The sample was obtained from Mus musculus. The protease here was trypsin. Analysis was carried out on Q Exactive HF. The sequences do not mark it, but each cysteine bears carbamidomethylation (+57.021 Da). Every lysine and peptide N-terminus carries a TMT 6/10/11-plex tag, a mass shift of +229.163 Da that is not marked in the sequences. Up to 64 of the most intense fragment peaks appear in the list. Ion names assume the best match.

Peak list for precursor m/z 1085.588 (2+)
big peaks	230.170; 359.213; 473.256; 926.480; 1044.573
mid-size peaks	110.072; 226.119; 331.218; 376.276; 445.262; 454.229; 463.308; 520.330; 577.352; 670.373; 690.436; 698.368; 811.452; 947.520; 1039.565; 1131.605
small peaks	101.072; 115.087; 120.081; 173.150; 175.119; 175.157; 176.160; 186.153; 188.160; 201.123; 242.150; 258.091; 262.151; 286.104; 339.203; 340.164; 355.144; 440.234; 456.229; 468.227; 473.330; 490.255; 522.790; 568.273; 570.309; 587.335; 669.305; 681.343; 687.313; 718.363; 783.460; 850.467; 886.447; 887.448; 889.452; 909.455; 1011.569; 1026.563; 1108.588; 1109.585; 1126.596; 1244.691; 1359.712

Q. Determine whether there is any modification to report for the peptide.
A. No, nothing to report.

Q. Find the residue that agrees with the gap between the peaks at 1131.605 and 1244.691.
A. They sit 113.086 apart, and that matches leucine or isoleucine (L/I) (residue mass 113.084).

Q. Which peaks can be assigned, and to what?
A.
  376.28 y1
  463.31 y2
  520.33 y3
  577.35 y4
  690.44 y5
  850.47 y6
  947.52 y7
  1044.57 y8
  522.79 y8^2+
  1131.61 y9
  1244.69 y10
  1359.71 y11
  359.21 b1
  473.26 b2
  570.31 b3
  698.37 b4
  811.45 b5
  926.48 b6
  1039.57 b7
  1126.60 b8
  1026.56 y8-H2O
  456.23 b2-NH3
  681.34 b4-NH3
  909.46 b6-NH3
  1108.59 b8-H2O
  331.22 a1
  445.26 a2
  670.37 a4
  783.46 a5
  1011.57 a7
  201.12 internal IS
  226.12 internal PQ
  242.15 internal QL
  258.09 internal PC
  339.20 internal PQL
  340.16 internal NPQ
  355.14 internal PPC
  454.23 internal PQLD
  468.23 internal PPCL
  101.07 immonium Q
  230.17 intact tag
  1109.59 b8-H2O isotope

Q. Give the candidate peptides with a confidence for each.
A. ENPQLDISPPCLGGSK, probability 0.99

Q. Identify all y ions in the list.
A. y1, y2, y3, y4, y5, y6, y7, y8, y9, y10 and y11.

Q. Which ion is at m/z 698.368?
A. m/z 698.368 is due to b4, that is, the first 4 residues (ENPQ), charge 1+.

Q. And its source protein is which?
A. BolA-like protein 1 (Bola1, Q9D8S9), residues 116 to 131.